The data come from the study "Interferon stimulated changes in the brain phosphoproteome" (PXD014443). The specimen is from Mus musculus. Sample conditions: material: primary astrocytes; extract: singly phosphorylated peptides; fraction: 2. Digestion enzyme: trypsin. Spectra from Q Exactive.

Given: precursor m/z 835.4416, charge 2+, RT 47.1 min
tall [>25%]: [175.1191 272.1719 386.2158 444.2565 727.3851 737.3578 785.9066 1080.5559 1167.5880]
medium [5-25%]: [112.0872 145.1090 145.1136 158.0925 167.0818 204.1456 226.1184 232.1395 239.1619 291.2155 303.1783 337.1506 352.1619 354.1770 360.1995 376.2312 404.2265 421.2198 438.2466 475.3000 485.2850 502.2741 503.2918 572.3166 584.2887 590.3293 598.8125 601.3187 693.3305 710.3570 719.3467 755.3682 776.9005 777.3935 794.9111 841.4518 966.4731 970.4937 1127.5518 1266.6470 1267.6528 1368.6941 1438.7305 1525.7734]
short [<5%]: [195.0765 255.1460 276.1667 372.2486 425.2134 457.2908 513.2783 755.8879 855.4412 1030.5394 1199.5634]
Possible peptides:
  [+144.1021]-SATVSPQQPQAQQR: 99%
Error: +1.3 ppm | Share of listed intensity explained: 44% | Bonds covered: 9 of 13 | From protein: Sorbin and SH3 domain-containing protein 1 (Sorbs1, Q62417) | Observed mass: 1668.869 Da | Order taken from the database: P6-Q7, P9-Q10, A11-Q13
Assigned peaks: 112.0872 (imm R-NH3), 145.1090 (intact tag), 158.0925 (y1-NH3), 175.1191 (y1), 204.1456 (a1), 232.1395 (b1), 303.1783 (b2), 354.1770 (internal PQQ), 376.2312 (a3), 386.2158 (b3-H2O), 404.2265 (b3), 425.2134 (internal QPQA), 475.3000 (a4), 485.2850 (b4-H2O), 502.2741 (y4), 503.2918 (b4), 572.3166 (b5-H2O), 584.2887 (y10 2+), 590.3293 (b5), 710.3570 (y6-NH3), 727.3851 (y6), 855.4412 (y7), 966.4731 (y8-NH3), 1080.5559 (y9), 1167.5880 (y10), 1266.6470 (y11), 1267.6528 (y11 13C), 1438.7305 (y13)